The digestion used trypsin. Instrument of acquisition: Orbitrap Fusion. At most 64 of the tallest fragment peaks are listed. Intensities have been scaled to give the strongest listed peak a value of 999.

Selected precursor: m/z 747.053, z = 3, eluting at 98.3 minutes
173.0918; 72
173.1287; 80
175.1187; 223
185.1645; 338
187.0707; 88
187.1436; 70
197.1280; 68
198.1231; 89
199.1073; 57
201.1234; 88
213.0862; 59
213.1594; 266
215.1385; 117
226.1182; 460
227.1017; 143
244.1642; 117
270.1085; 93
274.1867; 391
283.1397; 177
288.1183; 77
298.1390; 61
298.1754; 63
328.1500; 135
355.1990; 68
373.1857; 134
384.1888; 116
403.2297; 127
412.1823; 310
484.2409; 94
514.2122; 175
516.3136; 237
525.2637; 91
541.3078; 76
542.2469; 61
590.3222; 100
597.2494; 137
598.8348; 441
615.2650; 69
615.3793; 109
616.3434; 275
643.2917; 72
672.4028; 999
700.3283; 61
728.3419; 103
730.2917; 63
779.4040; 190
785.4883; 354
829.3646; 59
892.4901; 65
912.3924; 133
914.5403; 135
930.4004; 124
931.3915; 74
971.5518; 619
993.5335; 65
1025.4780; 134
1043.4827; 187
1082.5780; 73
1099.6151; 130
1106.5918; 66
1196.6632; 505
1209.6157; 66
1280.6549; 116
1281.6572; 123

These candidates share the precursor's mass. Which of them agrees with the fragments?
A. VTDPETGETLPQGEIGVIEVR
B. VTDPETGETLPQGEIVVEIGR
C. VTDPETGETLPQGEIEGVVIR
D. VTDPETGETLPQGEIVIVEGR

Choice A, VTDPETGETLPQGEIGVIEVR. Matched fragment ions of the b and y series: 18 for A, 15 for B, 15 for C and 15 for D.

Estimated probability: 0.99
Assigned peaks: 173.1287: a2+, 175.1187: y1+, 185.1645: int VI-CO, 187.0707: int GE, 187.1436: int TL-CO, 197.1280: int TL-H2O, 198.1231: int PQ-CO, 199.1073: int PE-CO, 201.1234: b2+, 213.0862: int DP, 213.1594: int VI, 215.1385: int TL, 226.1182: int PQ, 227.1017: int PE, 270.1085: int ETG-H2O, 274.1867: y2+, 283.1397: int PQG, 288.1183: int ETG, 298.1390: b3-H2O+, 328.1500: int PET, 403.2297: y3+, 412.1823: int PQGE, 514.2122: int PETGE, 516.3136: y4+, 525.2637: int PQGEI, 541.3078: y10-H2O++, 542.2469: b5+, 590.3222: y11-NH3++, 598.8348: y11++, 615.2650: int PETGET, 615.3793: y5+, 643.2917: b6+, 672.4028: y6+, 785.4883: y7+, 829.3646: b8+, 912.3924: b9-H2O+, 914.5403: y8+, 930.4004: b9+, 971.5518: y9+, 1025.4780: b10-H2O+, 1043.4827: b10+, 1082.5780: y10-NH3+, 1099.6151: y10+, 1196.6632: y11+